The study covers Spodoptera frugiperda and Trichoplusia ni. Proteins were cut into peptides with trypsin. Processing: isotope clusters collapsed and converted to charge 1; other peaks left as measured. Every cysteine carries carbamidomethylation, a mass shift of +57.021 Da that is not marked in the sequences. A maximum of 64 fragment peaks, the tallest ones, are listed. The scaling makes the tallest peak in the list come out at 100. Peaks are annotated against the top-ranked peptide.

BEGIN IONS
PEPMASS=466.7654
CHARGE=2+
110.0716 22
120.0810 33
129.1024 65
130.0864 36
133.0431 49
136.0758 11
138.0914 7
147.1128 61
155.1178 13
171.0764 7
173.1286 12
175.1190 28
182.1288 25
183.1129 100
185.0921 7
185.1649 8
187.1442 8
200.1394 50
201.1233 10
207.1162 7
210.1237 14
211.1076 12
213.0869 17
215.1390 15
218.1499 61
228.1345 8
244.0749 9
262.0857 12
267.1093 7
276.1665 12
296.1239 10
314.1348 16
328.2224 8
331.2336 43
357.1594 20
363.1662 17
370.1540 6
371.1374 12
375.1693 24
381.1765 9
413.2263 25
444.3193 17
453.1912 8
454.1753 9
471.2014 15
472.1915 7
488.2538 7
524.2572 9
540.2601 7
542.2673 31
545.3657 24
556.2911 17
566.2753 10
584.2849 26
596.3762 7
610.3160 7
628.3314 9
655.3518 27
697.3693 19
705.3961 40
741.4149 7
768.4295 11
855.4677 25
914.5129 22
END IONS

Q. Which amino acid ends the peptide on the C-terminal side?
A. K, lysine.

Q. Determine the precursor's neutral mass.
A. 931.516 Da, obtained as 2 × (m/z − 1.00728).

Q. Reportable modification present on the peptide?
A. No.

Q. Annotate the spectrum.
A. y1 (147.1128); y2 (218.1499); y3 (331.2336); y4 (444.3193); y5 (545.3657); y6 (705.3961); b2 (228.1345); y1-H2O (129.1024); y1-NH3 (130.0864); y2-NH3 (201.1233); b2-H2O (210.1237); b2-NH3 (211.1076); b3-H2O (370.1540); b3-NH3 (371.1374); b4-H2O (471.2014); b5-H2O (584.2849); b6-H2O (697.3693); a2 (200.1394); int. TIL (328.2224); int. CTI-H2O (357.1594); int. CTI (375.1693); int. CTIL (488.2538); C(cam) immonium (133.0431)

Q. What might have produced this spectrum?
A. QVCTILAK (high)

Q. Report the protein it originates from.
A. Charged multivesicular body protein 3 (Vps24, A0A1V0JHV4, Spodoptera frugiperda), residues 58 to 65; it is shared, with other genes numbering 1.

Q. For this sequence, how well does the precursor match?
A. Theory gives m/z 466.7653; the error is then +0.2 ppm.

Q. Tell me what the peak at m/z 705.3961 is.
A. It is y6 at m/z 705.3961: the last 6 residues (CTILAK), charge 1+.